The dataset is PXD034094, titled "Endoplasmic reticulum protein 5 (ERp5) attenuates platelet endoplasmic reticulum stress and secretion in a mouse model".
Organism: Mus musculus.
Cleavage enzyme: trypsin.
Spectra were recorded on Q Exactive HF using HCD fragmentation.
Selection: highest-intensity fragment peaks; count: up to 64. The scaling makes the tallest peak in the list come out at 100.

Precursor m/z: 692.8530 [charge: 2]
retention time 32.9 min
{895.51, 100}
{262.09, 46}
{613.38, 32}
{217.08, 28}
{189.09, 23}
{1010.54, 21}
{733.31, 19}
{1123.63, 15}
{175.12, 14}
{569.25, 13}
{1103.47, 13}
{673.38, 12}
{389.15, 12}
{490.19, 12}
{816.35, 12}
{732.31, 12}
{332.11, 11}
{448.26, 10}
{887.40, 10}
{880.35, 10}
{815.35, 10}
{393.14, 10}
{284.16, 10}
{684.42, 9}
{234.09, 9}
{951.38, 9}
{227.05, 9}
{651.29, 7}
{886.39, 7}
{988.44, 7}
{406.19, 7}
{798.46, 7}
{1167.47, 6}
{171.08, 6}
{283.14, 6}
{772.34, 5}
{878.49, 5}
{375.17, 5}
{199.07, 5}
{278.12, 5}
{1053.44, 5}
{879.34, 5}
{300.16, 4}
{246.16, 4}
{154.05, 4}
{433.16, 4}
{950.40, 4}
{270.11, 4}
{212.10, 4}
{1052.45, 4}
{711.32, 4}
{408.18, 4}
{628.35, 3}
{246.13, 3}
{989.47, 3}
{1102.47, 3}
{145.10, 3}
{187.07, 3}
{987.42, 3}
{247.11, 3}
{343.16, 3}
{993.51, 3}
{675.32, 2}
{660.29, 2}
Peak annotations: 175.12 (y1 +R); 613.38 (y5); 684.42 (y6 +A); 798.46 (y7 +N); 895.51 (y8 +P); 448.26 (y8++); 1010.54 (y9 +D); 1123.63 (y10 +L); 262.09 (b2 +TC(+57.02)); 375.17 (b3 +L); 490.19 (b4 +D); 772.34 (b7 +PNA); 878.49 (y8-NH3); 993.51 (y9-NH3); 234.09 (a2); 212.10 (PN internal); 283.14 (PNA internal); 389.15 (C(+57.02)LD internal)
Likeliest peptide: TC(+57.02)LDPNAPGVK(+57.02)R
Estimated confidence: more likely than not
Also possible: nothing close